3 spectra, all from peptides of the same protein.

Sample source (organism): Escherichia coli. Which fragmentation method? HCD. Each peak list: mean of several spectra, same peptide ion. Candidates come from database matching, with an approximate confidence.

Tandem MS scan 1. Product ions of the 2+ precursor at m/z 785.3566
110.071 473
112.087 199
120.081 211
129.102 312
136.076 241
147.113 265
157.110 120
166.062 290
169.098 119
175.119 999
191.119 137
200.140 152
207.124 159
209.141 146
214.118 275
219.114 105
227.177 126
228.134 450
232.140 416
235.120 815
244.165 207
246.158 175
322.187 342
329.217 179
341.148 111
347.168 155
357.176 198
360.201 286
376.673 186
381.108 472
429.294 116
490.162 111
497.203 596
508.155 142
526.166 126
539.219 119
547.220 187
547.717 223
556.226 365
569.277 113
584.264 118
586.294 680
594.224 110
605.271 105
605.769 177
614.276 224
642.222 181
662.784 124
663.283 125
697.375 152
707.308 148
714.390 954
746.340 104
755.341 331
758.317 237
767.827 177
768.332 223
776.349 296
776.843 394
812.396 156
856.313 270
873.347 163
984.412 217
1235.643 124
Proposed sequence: VNEVNFDKPENAR plus a potassium ion in place of a proton (+37.956 Da), site not determined
Probability correct: 99%
Fragment ions:
mz,ion
112.087,Imm-R-NH3
120.081,Imm-F
157.110,y1-H2O
175.119,y1
214.118,b2
246.158,y2
341.148,int PEN
360.201,y3
556.226,y9-NH3^2+
569.277,y5-NH3
586.294,y5
605.271,y10-H2O^2+
605.769,b10^2+
614.276,y10^2+
662.784,b11^2+
663.283,b11^2+ iso1
697.375,y6-NH3
714.390,y6
776.349,prec-H2O^2+
776.843,prec-NH3^2+
856.313,b7
984.412,b8

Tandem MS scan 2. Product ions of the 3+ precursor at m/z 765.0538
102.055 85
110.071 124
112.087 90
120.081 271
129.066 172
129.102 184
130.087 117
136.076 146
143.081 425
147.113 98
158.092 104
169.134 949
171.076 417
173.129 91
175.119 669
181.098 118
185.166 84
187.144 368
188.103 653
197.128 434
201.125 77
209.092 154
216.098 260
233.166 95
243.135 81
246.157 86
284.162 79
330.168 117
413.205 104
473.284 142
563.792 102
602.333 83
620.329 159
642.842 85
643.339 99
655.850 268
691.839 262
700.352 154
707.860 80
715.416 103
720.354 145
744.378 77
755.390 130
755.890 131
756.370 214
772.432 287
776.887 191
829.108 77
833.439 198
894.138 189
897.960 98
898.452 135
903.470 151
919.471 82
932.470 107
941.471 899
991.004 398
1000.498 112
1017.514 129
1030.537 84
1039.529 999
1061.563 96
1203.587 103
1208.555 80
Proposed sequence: NTPVSELITLGENMGLENLAR + a sodium ion in place of a proton (+21.982 Da) (site open)
Probability correct: 99%
Fragment ions:
mz,ion
102.055,Imm-E
112.087,Imm-R-NH3
158.092,y1-NH3
169.134,int PV-CO
175.119,y1
188.103,a2
197.128,int PV
216.098,b2
243.135,int LE
246.157,y2
284.162,int PVS
473.284,y4
602.333,y5
700.352,y13-H2O^2+
715.416,y6
772.432,y7
897.960,y16^2+
898.452,y16^2+ iso1
903.470,y8
932.470,y17-H2O^2+
941.471,y17^2+
991.004,y18^2+
1000.498,y9-NH3
1017.514,y9
1030.537,y19-H2O^2+
1039.529,y19^2+
1203.587,y11

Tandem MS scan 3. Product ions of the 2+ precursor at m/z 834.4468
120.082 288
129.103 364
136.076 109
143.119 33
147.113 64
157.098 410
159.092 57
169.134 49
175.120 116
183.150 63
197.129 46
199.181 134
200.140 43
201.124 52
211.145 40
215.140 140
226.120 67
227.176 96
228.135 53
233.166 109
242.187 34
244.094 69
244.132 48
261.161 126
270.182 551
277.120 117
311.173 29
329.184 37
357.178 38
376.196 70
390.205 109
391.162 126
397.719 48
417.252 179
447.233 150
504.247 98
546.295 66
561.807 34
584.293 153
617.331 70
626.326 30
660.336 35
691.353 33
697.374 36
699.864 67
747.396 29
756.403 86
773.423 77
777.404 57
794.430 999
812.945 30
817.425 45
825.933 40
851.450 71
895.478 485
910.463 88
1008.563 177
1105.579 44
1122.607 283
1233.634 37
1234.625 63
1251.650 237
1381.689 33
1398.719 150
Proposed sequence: (+43.01)-ILFENLTPLHANSR
Probability correct: 99%
Fragment ions:
mz,ion
120.082,Imm-F
129.103,a1
157.098,b1
175.120,y1
183.150,int PL-CO
197.129,int LT-H2O
200.140,int NL-CO
211.145,int PL
215.140,int LT
228.135,int NL
233.166,int LF-CO
242.187,a2
244.094,int EN
261.161,int LF
270.182,b2
277.120,int FE
311.173,int NLT-H2O
329.184,int NLT
357.178,int ENL
376.196,y3
390.205,int LFE
391.162,int FEN
397.719,y7^2+
417.252,b3
447.233,y4
504.247,int LFEN
546.295,b4
561.807,y10^2+
584.293,y5
626.326,y11^2+
660.336,b5
691.353,y12-NH3^2+
697.374,y6
699.864,y12^2+
747.396,b13^2+
756.403,y13^2+
773.423,b6
777.404,y7-NH3
794.430,y7
825.933,prec-NH3^2+
895.478,y8
1008.563,y9
1105.579,y10-NH3
1122.607,y10
1233.634,y11-H2O
1234.625,y11-NH3
1251.650,y11
1381.689,y12-NH3
1398.719,y12

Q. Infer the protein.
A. Transcription termination factor Rho (rho, P0AG30).

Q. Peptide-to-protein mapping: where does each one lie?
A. NTPVSELITLGENMGLENLAR (8-28), VNEVNFDKPENAR (116-128), ILFENLTPLHANSR (131-144).

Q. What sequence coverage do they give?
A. They cover 48 of 419 residues (11%).